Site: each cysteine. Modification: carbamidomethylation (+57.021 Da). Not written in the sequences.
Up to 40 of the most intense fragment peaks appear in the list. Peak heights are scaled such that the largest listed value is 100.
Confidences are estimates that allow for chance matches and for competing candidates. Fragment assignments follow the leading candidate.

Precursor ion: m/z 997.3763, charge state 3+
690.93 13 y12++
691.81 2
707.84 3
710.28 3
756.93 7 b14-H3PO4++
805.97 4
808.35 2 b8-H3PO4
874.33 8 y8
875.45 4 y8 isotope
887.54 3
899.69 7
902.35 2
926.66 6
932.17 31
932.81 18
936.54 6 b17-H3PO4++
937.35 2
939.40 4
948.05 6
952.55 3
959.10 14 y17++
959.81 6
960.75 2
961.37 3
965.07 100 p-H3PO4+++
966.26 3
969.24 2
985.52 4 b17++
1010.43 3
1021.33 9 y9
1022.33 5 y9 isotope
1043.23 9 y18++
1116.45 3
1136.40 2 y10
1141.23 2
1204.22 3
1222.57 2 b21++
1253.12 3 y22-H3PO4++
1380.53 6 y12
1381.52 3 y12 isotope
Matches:
  MGQAGS[+79.9663]T[+79.9663]IS[+79.9663]NSHAQPFDFPDDSQNAK - 55%
  MGQAGS[+79.9663]TIS[+79.9663]NS[+79.9663]HAQPFDFPDDSQNAK - 15%
  MGQAGS[+79.9663]T[+79.9663]ISNS[+79.9663]HAQPFDFPDDSQNAK - 15%
The fragments leave the site open.
Measured neutral mass: 2989.107 Da

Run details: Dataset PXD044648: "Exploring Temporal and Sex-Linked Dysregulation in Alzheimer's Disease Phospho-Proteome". The sample was sourced from Mus musculus. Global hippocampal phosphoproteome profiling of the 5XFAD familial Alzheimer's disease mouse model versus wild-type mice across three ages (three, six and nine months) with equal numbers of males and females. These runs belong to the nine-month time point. Conditions of this sample: material: hippocampus; time: 9 months of age; extract: TiO2-enriched phosphopeptides. The peptides come from proteins digested with trypsin. Spectra from LTQ Orbitrap Elite, fragmentation method CID. The fragment scans are low resolution (about ±0.5 m/z).